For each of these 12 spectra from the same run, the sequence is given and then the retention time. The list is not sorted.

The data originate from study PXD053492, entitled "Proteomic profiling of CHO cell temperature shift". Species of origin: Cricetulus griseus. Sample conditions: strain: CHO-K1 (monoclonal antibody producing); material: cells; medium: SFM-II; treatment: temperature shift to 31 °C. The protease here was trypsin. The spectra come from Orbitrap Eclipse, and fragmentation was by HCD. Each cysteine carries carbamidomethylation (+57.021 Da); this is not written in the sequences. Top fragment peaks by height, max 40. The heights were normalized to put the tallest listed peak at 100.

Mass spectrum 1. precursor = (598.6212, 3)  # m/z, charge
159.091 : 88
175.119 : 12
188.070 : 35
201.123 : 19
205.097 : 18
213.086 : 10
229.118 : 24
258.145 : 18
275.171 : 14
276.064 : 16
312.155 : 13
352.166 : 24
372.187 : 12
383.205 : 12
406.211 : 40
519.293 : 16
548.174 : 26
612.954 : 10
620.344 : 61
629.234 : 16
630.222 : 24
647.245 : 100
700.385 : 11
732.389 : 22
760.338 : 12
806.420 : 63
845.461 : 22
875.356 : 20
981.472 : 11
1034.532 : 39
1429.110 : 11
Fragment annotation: 275.171 (y2 +QK), 406.211 (y3 +M), 519.293 (y4 +L), 620.344 (y5 +T), 806.420 (y6 +W), 1034.532 (y8 +DL), 276.064 (b2 +DC), 548.174 (b5 +GTN), 647.245 (b6 +V), 760.338 (b7 +L), 875.356 (b8 +D), 258.145 (y2-NH3), 629.234 (b6-H2O), 630.222 (b6-NH3), 201.123 (int(LD-CO)), 229.118 (int(LD)), 372.187 (int(GTNV)), 159.091 (immonium W)
Candidate sequences:
  DCGTNVLDLWTLMQK 99%
Retention time: 134.7 min

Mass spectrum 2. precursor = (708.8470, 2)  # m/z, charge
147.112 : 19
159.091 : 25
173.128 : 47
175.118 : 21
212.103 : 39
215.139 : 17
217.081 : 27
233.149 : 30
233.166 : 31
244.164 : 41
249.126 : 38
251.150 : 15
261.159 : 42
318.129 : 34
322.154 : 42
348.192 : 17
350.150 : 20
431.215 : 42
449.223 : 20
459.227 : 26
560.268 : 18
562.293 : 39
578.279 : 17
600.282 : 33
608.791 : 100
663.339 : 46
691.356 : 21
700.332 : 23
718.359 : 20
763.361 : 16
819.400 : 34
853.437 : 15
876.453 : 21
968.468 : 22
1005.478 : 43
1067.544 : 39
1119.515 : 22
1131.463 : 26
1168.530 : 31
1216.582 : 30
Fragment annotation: 147.112 (y1 +K), 244.164 (y2 +P), 718.359 (y6), 819.400 (y7 +T), 1005.478 (y8 +W), 1119.515 (y9 +N), 560.268 (y9++), 1216.582 (y10 +P), 608.791 (y10++), 600.282 (y10-NH3++), 173.128 (a2), 700.332 (prec-NH3++), 159.091 (immonium W)
Candidate sequences:
  SLPNWTNMTQPK 99%
Retention time: 77.0 min

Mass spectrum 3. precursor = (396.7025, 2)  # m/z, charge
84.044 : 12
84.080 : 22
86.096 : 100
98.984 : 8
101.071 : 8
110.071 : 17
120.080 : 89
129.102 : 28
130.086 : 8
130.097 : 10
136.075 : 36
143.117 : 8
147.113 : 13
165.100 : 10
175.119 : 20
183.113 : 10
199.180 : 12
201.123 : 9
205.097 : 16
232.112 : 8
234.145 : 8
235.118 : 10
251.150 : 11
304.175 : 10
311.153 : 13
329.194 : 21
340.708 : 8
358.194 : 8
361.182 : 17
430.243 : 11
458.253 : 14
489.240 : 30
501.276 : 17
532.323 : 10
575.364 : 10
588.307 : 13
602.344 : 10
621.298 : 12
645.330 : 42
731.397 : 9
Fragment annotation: 175.119 (y1 +R), 361.182 (y3 +AD), 489.240 (y4 +Q), 588.307 (y5 +V), 645.330 (y6 +G), 205.097 (b2 +FG), 84.044 (immonium Q-NH3), 101.071 (immonium Q), 120.080 (immonium F)
Candidate sequences:
  FGVQADR 99%
Likely also present: KPHIVIATPGR [z=3] - 329.194 (y3), 430.243 (y4), 501.276 (y5), 575.364 (b5)
Retention time: 33.2 min

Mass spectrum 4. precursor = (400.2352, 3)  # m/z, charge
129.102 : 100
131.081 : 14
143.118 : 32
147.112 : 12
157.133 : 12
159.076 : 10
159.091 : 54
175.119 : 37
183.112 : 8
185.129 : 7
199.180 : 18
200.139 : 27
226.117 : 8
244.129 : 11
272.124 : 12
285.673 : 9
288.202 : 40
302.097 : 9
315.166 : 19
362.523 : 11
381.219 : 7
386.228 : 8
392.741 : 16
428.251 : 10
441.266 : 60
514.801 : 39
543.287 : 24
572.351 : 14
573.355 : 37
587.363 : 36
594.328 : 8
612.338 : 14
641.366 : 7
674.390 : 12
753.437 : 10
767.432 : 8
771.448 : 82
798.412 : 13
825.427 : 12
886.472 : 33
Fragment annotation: 175.119 (y1 +R), 288.202 (y2 +I), 587.363 (y4 +WL), 674.390 (y5 +S), 771.448 (y6 +P), 386.228 (y6++), 886.472 (y7 +D), 185.129 (b2 +IA), 428.251 (b4 +KD), 612.338 (b6 +PS), 798.412 (b7 +W), 285.673 (y4-NH3++), 753.437 (y6-H2O), 594.328 (b6-H2O), 157.133 (a2), 200.139 (int(AK)), 244.129 (int(KD)), 315.166 (int(AKD)), 159.091 (immonium W)
Candidate sequences:
  IAKDPSWLIR 99%
Retention time: 63.0 min

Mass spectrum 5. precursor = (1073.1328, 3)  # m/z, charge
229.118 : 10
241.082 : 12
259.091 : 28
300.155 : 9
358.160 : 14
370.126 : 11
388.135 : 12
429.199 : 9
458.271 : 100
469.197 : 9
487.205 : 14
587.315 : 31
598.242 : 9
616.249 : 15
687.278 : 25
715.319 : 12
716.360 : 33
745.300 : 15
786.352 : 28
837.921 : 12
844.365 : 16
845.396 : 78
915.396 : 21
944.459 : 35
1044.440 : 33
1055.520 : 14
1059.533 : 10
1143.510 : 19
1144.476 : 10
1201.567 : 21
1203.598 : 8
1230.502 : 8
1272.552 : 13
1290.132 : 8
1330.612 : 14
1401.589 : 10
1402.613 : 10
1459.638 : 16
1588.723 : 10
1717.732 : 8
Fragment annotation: 458.271 (y4), 587.315 (y5 +E), 716.360 (y6 +E), 845.396 (y7 +E), 944.459 (y8 +V), 1201.567 (y10 +EQ), 1330.612 (y11 +E), 1459.638 (y12 +E), 1588.723 (y13 +E), 1717.732 (y14 +E), 300.155 (b3 +AEV), 429.199 (b4 +E), 687.278 (b6 +EE), 786.352 (b7 +V), 915.396 (b8 +E), 1044.440 (b9 +E), 1143.510 (b10 +V), 1272.552 (b11 +E), 1401.589 (b12 +E), 1055.520 (y9-NH3), 229.118 (int(EV)), 241.082 (int(EE-H2O)), 259.091 (int(EE)), 358.160 (int(EVE)), 370.126 (int(EEE-H2O)), 388.135 (int(EEE)), 487.205 (int(EVEE))
Candidate sequences:
  AEVEEEVEEVEEVEEEEEQVEEEPSVR 99%
Retention time: 112.8 min

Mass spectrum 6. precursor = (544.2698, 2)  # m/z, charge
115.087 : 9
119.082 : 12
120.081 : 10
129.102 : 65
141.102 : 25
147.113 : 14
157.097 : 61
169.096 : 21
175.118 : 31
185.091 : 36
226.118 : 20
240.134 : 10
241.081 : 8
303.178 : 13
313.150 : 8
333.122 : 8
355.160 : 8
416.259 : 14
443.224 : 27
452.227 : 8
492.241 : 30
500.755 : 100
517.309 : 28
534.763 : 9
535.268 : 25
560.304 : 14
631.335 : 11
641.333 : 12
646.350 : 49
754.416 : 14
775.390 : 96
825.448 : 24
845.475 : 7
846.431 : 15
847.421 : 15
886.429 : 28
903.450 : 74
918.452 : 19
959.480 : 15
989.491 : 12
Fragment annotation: 175.118 (y1 +R), 303.178 (y2 +Q), 416.259 (y3 +L), 517.309 (y4 +T), 646.350 (y5 +E), 775.390 (y6 +E), 903.450 (y7 +Q), 452.227 (y7++), 500.755 (y8++ +P), 185.091 (b2 +SP), 313.150 (b3 +Q), 886.429 (y7-NH3), 443.224 (y7-H2O++), 492.241 (y8-NH3++), 157.097 (a2), 535.268 (prec-H2O++), 226.118 (int(PQ)), 355.160 (int(PQE))
Candidate sequences:
  SPQEETLQR 99%
Retention time: 27.5 min

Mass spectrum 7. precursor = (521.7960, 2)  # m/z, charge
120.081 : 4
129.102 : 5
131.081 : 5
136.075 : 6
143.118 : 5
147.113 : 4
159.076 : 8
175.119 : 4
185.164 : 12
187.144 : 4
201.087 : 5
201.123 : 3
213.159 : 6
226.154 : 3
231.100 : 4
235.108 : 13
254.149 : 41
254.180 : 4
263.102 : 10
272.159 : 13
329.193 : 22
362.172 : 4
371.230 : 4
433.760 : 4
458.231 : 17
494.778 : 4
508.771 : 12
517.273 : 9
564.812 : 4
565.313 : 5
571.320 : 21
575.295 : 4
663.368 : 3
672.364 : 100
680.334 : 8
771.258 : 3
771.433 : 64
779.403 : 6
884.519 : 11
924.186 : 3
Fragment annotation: 175.119 (y1 +R), 329.193 (y3 +GP), 458.231 (y4 +E), 571.320 (y5 +I), 672.364 (y6 +T), 884.519 (y8 +IV), 159.076 (b2 +GT), 272.159 (b3 +I), 371.230 (b4 +V), 771.433 (b8), 433.760 (y8-H2O++), 254.149 (b3-H2O), 131.081 (a2), 185.164 (int(IV-CO)), 201.123 (int(VT)), 213.159 (int(IV))
Candidate sequences:
  GTIVTIEGPR 99%
Retention time: 58.4 min

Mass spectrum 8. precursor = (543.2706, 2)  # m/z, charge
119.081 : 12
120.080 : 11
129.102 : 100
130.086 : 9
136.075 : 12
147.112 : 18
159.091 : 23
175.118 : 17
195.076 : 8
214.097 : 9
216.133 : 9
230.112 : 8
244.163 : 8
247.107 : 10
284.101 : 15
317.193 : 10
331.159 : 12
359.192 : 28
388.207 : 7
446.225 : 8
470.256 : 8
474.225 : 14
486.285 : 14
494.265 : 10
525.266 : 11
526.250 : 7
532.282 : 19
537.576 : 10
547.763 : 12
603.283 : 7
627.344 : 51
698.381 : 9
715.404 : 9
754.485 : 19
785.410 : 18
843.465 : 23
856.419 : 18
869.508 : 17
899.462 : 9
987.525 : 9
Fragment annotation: 147.112 (y1 +K), 627.344 (y7), 698.381 (y8 +A), 785.410 (y9 +S), 899.462 (y10 +N), 129.102 (y1-H2O), 130.086 (y1-NH3), 284.101 (b2-NH3), 230.112 (int(ASA)), 159.091 (immonium W)
Candidate sequences:
  WNSAPPASAGK 99%
Retention time: 33.5 min

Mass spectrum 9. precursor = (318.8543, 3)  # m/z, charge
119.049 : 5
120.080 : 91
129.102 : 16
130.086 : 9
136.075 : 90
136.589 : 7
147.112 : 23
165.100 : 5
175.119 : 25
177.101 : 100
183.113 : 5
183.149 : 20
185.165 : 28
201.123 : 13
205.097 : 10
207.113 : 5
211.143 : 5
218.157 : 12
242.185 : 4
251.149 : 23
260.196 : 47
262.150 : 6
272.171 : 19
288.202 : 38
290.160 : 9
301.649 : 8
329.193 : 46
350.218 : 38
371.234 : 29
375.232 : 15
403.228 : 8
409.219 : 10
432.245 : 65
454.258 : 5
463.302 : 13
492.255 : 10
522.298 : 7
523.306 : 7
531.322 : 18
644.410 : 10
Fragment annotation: 175.119 (y1 +R), 272.171 (y2 +P), 136.589 (y2++), 329.193 (y3 +G), 165.100 (y3++), 492.255 (y4 +Y), 251.149 (b2 +LH), 350.218 (b3 +V), 463.302 (b4 +L), 136.075 (immonium Y)
Candidate sequences:
  LHVLYGPR 99%
Retention time: 43.1 min

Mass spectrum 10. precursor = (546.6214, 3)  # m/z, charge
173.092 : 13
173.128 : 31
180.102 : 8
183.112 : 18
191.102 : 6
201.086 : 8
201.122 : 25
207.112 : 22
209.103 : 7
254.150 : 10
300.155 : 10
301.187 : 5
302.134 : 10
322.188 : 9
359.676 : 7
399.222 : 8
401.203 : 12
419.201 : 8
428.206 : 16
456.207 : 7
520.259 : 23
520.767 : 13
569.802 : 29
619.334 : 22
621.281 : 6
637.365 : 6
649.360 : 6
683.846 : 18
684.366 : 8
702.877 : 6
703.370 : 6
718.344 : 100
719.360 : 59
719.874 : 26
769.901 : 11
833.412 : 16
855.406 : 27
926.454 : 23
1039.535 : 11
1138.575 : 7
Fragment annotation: 718.344 (y8), 359.676 (y8++), 855.406 (y9 +H), 428.206 (y9++), 926.454 (y10 +A), 1039.535 (y11 +L), 520.259 (y11++), 1138.575 (y12 +V), 569.802 (y12++), 619.334 (y13++ +V), 683.846 (y14++ +E), 769.901 (y16++ +TA), 201.122 (b2 +VT), 401.203 (b4 +AE), 419.201 (y9-H2O++), 183.112 (b2-H2O), 254.150 (b3-H2O), 173.128 (a2), 173.092 (int(TA)), 201.086 (int(AE)), 209.103 (int(AH)), 300.155 (int(AEV)), 302.134 (int(TAE)), 322.188 (int(LAH)), 399.222 (int(AEVV))
Candidate sequences:
  VTAEVVLAHPGGGSTSR 99%
Retention time: 47.2 min

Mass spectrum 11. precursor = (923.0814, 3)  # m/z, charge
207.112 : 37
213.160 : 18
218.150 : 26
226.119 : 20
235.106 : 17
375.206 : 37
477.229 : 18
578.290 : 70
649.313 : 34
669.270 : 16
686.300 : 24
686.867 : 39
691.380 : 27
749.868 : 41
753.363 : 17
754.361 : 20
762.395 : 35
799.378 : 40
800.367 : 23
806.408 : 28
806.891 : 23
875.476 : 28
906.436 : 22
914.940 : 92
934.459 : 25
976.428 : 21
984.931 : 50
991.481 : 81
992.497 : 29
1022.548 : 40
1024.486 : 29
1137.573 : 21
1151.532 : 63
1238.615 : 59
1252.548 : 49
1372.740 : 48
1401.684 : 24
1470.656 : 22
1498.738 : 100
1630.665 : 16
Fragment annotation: 218.150 (y2 +AK), 578.290 (y6), 691.380 (y7 +I), 806.408 (y8 +D), 934.459 (y10 +GA), 991.481 (y11 +G), 1151.532 (y12 +C), 1252.548 (y13 +T), 1470.656 (y15 +SM), 1630.665 (y16 +C), 984.931 (y20++), 213.160 (b2 +VL), 686.300 (b6), 799.378 (b7 +L), 1024.486 (b10 +PGA), 1137.573 (b11 +I), 976.428 (y20-NH3++), 669.270 (b6-NH3), 226.119 (int(PGA))
Candidate sequences:
  VLEDNDLPGAICSMTCGGADIGTAMAK 99%
Retention time: 110.1 min

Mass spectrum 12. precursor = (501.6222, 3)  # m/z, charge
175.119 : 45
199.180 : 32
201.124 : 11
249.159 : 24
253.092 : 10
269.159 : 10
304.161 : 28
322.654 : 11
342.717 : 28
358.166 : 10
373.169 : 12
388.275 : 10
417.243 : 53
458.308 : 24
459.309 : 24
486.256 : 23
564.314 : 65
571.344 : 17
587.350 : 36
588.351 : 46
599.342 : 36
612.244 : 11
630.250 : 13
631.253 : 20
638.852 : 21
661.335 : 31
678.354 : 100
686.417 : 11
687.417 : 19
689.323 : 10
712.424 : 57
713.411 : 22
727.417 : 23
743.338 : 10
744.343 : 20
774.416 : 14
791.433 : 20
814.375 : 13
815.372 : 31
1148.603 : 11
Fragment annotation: 175.119 (y1 +R), 304.161 (y2 +E), 417.243 (y3 +L), 564.314 (y4 +F), 678.354 (y5 +N), 791.433 (y6 +L), 1148.603 (y9 +EDI), 638.852 (y10++ +K), 599.342 (b5), 712.424 (b6 +I), 661.335 (y5-NH3), 774.416 (y6-NH3), 199.180 (a2), 571.344 (a5), 373.169 (int(KED)), 486.256 (int(LKED))
Candidate sequences:
  ILKEDILNFLER 99%
Likely also present: DHFTELAVEAVLR [z=3] - 253.092 (b2), 458.308 (y4), 587.350 (y5), 630.250 (b5), 686.417 (y6), 743.338 (b6), 814.375 (b7)
Retention time: 102.0 min